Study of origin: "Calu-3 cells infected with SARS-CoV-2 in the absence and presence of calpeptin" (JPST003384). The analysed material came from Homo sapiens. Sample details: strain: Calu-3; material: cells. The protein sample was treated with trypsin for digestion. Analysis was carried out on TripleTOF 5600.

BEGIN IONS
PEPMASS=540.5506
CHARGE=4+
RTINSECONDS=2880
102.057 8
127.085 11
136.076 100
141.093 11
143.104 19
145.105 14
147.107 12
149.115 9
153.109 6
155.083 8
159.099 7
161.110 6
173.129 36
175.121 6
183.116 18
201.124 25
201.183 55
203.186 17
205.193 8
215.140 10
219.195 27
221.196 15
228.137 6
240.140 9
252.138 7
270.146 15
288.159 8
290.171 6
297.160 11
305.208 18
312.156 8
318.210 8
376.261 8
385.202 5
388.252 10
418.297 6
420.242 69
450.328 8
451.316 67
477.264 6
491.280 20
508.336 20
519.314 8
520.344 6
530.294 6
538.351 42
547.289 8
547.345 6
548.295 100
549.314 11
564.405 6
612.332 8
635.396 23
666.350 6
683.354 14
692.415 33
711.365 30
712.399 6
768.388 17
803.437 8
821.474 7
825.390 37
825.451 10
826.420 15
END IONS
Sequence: (itraq8)-DAGYGGLSLSIEGPSK(itraq8) (99%)
Chemical formula: C81[13C]14H155N23[15N]2O31
Calculated mass: 2158.1731 Da
Intensity explained: 58%
Cleavages seen: 11 of 15
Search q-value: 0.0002
Source protein: Filamin-A (FLNA, P21333)
Position in protein: 2074-2089
Neutral mass: 2158.173 Da
Peak assignments: 548.295: b3; 136.076: Y immonium; 420.242: b1; 451.316: y1; 538.351: y2; 825.390: b6; 173.129: internal-LS-CO; 692.415: y4; 711.365: b4; 201.124: internal-LS; 635.396: y3; 491.280: b2; 768.388: b5; 270.146: internal-SLS-H2O; 288.159: internal-SLS; 155.083: internal-GP; 318.210: y3^2; 821.474: y5; 228.137: internal-GGL; 520.344: y2-H2O; 530.294: b3-H2O